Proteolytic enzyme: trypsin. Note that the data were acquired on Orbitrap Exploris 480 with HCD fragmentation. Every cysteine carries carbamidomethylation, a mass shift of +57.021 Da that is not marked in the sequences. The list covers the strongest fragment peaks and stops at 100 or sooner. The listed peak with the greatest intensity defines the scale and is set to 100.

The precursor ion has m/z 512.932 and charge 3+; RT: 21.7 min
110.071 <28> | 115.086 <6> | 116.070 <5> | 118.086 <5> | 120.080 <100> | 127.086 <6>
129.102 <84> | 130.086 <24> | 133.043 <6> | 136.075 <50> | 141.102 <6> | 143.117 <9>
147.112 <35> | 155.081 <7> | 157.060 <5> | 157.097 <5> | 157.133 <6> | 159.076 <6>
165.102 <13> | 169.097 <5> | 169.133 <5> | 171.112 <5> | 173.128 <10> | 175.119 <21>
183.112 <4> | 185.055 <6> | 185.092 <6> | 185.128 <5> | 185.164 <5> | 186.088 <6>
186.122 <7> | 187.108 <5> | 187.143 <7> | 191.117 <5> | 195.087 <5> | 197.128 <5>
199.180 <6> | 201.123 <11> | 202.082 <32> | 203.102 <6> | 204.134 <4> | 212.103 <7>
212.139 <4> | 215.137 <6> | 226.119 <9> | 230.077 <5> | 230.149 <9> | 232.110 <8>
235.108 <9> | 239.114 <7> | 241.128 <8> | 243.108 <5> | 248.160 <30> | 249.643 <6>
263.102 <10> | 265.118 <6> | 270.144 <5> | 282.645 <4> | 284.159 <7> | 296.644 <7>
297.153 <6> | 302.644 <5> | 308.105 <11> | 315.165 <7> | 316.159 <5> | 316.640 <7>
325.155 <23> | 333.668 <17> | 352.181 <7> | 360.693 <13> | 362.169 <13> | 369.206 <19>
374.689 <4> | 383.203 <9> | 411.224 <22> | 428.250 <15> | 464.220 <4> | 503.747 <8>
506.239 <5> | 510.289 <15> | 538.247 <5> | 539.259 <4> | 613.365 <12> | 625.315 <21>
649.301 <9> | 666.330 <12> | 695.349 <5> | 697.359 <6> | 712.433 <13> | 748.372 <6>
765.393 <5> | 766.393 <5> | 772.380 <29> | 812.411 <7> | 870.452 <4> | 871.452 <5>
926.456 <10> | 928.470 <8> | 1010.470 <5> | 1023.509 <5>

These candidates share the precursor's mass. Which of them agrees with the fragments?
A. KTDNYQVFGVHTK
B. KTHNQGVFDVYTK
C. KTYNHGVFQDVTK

B (KTHNQGVFDVYTK). How many b and y ions does each candidate match? 3 for A, 14 for B and 3 for C.

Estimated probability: 99%
Assignments: y1 147.112, y2 248.160, y3 411.224, y4 510.289, y5 625.315, y6 772.380, y7 871.452, y8 928.470, b2 230.149, b4++ 241.128, b6 666.330, b6++ 333.668, b7 765.393, b7++ 383.203, y1-H2O 129.102, y1-NH3 130.086, y2-NH3++ 116.070, b2-H2O 212.139, b4-NH3 464.220, b5-NH3++ 296.644, b6-NH3 649.301, b6-NH3++ 325.155, b7-NH3 748.372, b7-NH3++ 374.689, b9-NH3 1010.470, int(GV) 157.097, int(QG) 186.088, int(FD-CO) 235.108, int(TH) 239.114, int(NQ) 243.108, int(FD) 263.102, int(YT) 265.118, int(VFD) 362.169, immonium H 110.071, immonium F 120.080, immonium Y 136.075